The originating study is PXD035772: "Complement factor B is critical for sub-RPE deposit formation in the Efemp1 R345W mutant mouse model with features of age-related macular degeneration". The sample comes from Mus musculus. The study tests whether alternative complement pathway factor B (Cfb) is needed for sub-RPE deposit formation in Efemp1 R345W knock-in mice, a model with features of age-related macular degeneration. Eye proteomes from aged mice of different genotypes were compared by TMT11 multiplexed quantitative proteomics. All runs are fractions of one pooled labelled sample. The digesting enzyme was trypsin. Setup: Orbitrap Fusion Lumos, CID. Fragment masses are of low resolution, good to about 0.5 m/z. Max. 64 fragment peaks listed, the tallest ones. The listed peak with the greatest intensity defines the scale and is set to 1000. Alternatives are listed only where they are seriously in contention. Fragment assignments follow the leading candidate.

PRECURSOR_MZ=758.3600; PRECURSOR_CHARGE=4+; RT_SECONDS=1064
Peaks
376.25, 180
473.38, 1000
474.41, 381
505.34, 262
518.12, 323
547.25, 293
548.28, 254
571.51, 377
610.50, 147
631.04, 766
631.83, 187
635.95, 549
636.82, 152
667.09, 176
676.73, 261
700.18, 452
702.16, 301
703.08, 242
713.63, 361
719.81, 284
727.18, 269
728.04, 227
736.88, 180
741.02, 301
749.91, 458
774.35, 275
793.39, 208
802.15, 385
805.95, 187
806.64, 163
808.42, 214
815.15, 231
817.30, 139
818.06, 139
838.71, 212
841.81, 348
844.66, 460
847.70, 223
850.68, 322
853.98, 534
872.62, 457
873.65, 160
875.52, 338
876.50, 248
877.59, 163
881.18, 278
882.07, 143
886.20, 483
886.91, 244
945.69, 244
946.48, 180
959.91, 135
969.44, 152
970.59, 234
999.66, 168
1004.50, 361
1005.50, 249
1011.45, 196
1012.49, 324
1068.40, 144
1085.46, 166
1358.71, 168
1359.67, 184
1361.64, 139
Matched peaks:
y1 +K(+229.16): 376.25
y2 +P: 473.38
y3 +H: 610.50
y11^2: 702.16
y13^2 +ET: 817.30
y14^2 +Q: 881.18
y15^2 +E: 945.69
b6: 875.52
b7 +E: 1004.50
b8^2 +H: 571.51
b9^2 +E: 635.95
b10^2 +Q: 700.18
b13^2 +ETA: 850.68
b14^2 +A: 886.20
b19^3: 774.35
b12-H2O^2: 805.95
y15^3 or y9^2: 631.04
b12^2 or y20^3: 815.15
y2 M+1: 474.41
b7 M+1: 1005.50
Top candidate: (+229.16)-TEQASEEHEQETAAPEHEGTHPK(+229.16) [probable]
PTMs: a TMT 6/10/11-plex tag on the N-terminus and a TMT 6/10/11-plex tag on K23
Molecular formula: C121[13C]8H198N34[15N]2O48
Calculated monoisotopic mass: 3029.4368 Da
Precursor mass error: -8.6 ppm
Backbone bonds with an ion: 12 of 22
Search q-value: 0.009
Protein: A-kinase anchor protein 12 (Akap12, Q9WTQ5)
Residues: 1311-1333